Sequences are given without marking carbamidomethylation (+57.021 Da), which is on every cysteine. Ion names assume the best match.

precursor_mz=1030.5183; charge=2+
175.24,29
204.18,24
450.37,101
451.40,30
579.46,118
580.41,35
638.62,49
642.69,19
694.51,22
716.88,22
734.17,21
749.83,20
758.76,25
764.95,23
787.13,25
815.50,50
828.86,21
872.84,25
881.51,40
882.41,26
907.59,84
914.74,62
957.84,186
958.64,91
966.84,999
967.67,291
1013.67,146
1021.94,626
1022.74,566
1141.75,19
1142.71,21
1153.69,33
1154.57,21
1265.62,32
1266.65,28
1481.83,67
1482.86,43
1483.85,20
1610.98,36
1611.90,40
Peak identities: 450.37 -> y3, 451.40 -> y3+i, 579.46 -> y4, 580.41 -> y4+i, 694.51 -> y5, 758.76 -> y12²⁺, 787.13 -> y13²⁺, 907.59 -> y7, 957.84 -> b17²⁺, 1021.94 -> precursor-H2O²⁺, 1153.69 -> b11, 1154.57 -> b11+i, 1481.83 -> b14, 1482.86 -> b14+i, 1610.98 -> b15, 1611.90 -> b15+i
Ranking:
#1 FGLAVGVHNEEGRDEFRK [highly likely, 90%]
Modifications: none | Chemical formula: C90H138N28O28 | Error: -0.7 ppm | Cleavages seen: 7 of 17 | Stretches of unproven order: F1-V5, V7-E11, G12-R13, F16-R17

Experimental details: The material is from Arabidopsis thaliana. Sample details: material: seedlings; time: 10 days old. Digestion: trypsin. The instrument in this experiment was Orbitrap Fusion. Fragment m/z values are accurate only to about 0.5.